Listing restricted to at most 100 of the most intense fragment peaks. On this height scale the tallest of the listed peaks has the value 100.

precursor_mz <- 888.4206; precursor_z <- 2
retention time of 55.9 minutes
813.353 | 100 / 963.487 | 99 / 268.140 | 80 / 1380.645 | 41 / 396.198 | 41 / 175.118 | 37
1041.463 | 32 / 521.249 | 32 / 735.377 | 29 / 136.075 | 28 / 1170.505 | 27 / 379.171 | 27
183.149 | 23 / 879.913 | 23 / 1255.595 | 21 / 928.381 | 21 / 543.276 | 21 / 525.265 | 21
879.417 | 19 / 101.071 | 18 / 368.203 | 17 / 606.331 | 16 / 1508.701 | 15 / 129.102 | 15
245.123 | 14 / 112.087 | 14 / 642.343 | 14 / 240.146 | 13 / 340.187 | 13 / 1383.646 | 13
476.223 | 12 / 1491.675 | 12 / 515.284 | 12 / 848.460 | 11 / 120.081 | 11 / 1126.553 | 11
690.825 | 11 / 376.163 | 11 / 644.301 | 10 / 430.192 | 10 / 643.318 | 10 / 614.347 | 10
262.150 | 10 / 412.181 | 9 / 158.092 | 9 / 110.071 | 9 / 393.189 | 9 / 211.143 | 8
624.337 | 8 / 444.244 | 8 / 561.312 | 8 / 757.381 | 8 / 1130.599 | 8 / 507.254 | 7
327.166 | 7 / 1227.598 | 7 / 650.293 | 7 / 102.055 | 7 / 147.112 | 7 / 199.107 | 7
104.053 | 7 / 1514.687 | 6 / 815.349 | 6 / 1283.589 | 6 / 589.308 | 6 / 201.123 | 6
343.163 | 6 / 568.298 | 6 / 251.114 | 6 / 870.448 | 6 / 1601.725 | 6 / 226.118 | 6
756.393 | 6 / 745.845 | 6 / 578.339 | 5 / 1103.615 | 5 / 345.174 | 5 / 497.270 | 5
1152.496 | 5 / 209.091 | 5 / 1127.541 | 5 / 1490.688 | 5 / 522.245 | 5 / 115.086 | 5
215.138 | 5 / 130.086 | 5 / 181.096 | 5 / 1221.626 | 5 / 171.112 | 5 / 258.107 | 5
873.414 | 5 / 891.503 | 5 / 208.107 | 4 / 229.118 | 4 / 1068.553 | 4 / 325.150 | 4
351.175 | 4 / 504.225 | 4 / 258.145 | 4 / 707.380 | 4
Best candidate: [Gln->pyro-Glu]-QRQPIELDYEQMSR
Certainty: confident
Molecular formula: C75H118N22O26S; Calculated monoisotopic mass: 1774.8308 Da; Share of listed intensity explained: 75%; Cleavages seen: 12 of 13; Neutral mass: 1774.827 Da; Order not fixed by the main ion series: Q1-R2
Identified fragments: 101.071 -> imm(Q), 102.055 -> imm(E), 104.053 -> imm(M), 112.087 -> imm(R-NH3), 136.075 -> imm(Y), 158.092 -> y1-NH3, 175.118 -> y1, 183.149 -> internal-PI-CO, 201.123 -> internal-LD-CO, 211.143 -> internal-PI, 226.118 -> internal-QP, 229.118 -> internal-LD, 240.146 -> a2, 245.123 -> y2-NH3, 251.114 -> b2-NH3, 258.107 -> internal-EQ, 262.150 -> y2, 268.140 -> b2, 340.187 -> internal-PIE, 368.203 -> a3, 376.163 -> y3-NH3, 379.171 -> b3-NH3, 393.189 -> y3, 396.198 -> b3, 476.223 -> b4-NH3, 504.225 -> y4-NH3, 521.249 -> y4, 568.298 -> internal-PIELD, 578.339 -> a5, 589.308 -> b5-NH3, 606.331 -> b5, 650.293 -> y5, 690.825 -> y11++, 707.380 -> a6, 735.377 -> b6, 745.845 -> y12-H2O++, 813.353 -> y6, 848.460 -> b7, 879.417 -> p-H2O++, 879.913 -> p-NH3++, 928.381 -> y7, 963.487 -> b8, 1041.463 -> y8, 1126.553 -> b9, 1152.496 -> y9-H2O, 1170.505 -> y9, 1227.598 -> a10, 1255.595 -> b10, 1283.589 -> y10, 1380.645 -> y11, 1383.646 -> b11, 1490.688 -> y12-H2O, 1491.675 -> y12-NH3, 1508.701 -> y12, 1514.687 -> b12, 1601.725 -> b13

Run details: organism=Drosophila melanogaster. Proteins were subjected to digestion with trypsin. Mass spectrometer Q Exactive, fragmentation HCD.